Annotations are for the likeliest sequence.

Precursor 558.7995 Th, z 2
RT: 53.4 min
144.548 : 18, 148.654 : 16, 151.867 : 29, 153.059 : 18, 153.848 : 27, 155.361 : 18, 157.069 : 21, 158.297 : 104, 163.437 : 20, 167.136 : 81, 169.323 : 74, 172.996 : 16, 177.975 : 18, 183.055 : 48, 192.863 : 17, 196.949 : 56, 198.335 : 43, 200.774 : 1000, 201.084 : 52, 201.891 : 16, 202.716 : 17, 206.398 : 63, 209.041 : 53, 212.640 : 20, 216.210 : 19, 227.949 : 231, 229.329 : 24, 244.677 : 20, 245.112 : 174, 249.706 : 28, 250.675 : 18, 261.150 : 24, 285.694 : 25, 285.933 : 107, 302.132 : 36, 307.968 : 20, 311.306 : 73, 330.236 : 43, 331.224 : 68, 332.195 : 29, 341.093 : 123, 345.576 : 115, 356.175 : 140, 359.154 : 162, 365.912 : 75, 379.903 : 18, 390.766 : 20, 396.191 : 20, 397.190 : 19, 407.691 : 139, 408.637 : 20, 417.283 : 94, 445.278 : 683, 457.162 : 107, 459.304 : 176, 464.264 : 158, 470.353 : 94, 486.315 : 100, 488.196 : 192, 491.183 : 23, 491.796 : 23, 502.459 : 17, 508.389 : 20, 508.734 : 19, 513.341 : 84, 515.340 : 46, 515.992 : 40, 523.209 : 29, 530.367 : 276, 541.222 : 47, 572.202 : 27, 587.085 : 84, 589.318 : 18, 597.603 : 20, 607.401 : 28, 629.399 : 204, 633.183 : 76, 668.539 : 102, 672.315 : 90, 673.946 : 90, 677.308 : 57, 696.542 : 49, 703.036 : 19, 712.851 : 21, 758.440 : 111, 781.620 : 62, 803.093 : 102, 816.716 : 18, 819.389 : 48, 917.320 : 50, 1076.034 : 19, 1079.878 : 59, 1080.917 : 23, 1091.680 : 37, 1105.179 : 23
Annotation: 245.112 [y2], 302.132 [y3], 332.195 [internal ALF], 359.154 [y4], 417.283 [a4], 445.278 [b4], 488.196 [y5], 541.222 [y6-18], 629.399 [b6], 672.315 [y7], 758.440 [b7], 819.389 [y8]
Call: IALFIAEGGPE
Reliability: 99%
Other possibilities: none in contention
Modified residues: none
Formula: C52H81N11O16
Precursor mass error: -1.6 ppm
Backbone bonds with an ion: 6 of 10
Protein match: 27 kDa glycoprotein (Q8T113)
Organism: Bombyx mori
Peptide ends: one end was not made by the enzyme

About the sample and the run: In terms of species, the sample is from Bombyx mori. The proteins were cleaved with trypsin. The experiment used LTQ Orbitrap as its mass spectrometer.